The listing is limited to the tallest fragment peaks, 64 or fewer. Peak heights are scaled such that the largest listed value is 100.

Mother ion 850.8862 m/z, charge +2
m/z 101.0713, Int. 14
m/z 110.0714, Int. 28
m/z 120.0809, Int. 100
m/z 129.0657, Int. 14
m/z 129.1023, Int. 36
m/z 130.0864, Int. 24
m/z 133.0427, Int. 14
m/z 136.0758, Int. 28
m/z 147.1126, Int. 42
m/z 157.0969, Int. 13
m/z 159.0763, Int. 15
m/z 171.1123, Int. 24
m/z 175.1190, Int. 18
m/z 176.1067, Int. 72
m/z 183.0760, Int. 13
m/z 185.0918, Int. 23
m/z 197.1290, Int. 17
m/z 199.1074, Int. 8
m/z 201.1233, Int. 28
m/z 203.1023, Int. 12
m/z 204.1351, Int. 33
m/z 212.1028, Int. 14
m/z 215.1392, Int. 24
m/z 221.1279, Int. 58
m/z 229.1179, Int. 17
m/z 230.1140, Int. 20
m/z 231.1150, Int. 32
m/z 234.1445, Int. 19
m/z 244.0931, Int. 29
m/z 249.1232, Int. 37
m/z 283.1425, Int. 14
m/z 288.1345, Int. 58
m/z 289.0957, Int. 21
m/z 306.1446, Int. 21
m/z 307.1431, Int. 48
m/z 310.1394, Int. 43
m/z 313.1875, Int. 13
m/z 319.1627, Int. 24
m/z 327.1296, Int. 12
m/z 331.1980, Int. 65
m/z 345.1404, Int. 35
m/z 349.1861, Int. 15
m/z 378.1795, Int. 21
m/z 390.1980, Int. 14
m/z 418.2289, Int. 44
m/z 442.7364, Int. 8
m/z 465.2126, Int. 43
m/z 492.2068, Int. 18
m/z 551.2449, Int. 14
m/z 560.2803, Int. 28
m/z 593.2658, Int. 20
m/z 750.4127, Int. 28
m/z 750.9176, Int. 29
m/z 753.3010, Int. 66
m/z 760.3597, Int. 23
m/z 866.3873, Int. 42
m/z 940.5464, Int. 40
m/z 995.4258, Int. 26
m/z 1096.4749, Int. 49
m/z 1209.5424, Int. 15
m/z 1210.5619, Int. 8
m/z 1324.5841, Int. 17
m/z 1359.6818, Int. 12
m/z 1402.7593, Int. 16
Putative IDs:
#1 FTGADLTEIC[+57.0215]QSAC[+57.0215]K 99%
Chemical formula: C70H113N19O26S2
Calculated monoisotopic mass: 1699.7546 Da
Precursor mass error: +1.9 ppm
Explained intensity: 57%
Bond coverage: 13 of 14
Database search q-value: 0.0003
Protein: Cell division cycle protein 48 (hCdc48, B5Y3R0)
Location: 679-693
Organism: Phaeodactylum tricornutum
Order not fixed by the main ion series: F1-T2
Annotation: 101.0713 Imm-Q, 120.0809 Imm-F, 129.0657 int GA, 129.1023 y1-H2O, 130.0864 y1-NH3, 133.0427 Imm-C(cam), 147.1126 y1, 159.0763 int TG, 197.1290 int LT-H2O, 201.1233 int DL-CO, 212.1028 int TGA-H2O, 215.1392 int LT, 221.1279 a2, 229.1179 int DL, 230.1140 int TGA, 231.1150 b2-H2O, 244.0931 int GAD, 249.1232 b2, 288.1345 b3-H2O, 289.0957 int C[+57.0215]Q, 306.1446 b3, 307.1431 y2, 345.1404 int TGAD, 378.1795 y3, 465.2126 y4, 492.2068 b5, 593.2658 y5, 753.3010 y6, 866.3873 y7, 995.4258 y8, 1096.4749 y9, 1324.5841 y11

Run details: Species: Phaeodactylum tricornutum. Sample conditions: strain: Pt1 CCMP2561; material: cells; time: 7 days. Proteins were subjected to digestion with trypsin. How were the spectra acquired? On Q Exactive HF, using HCD.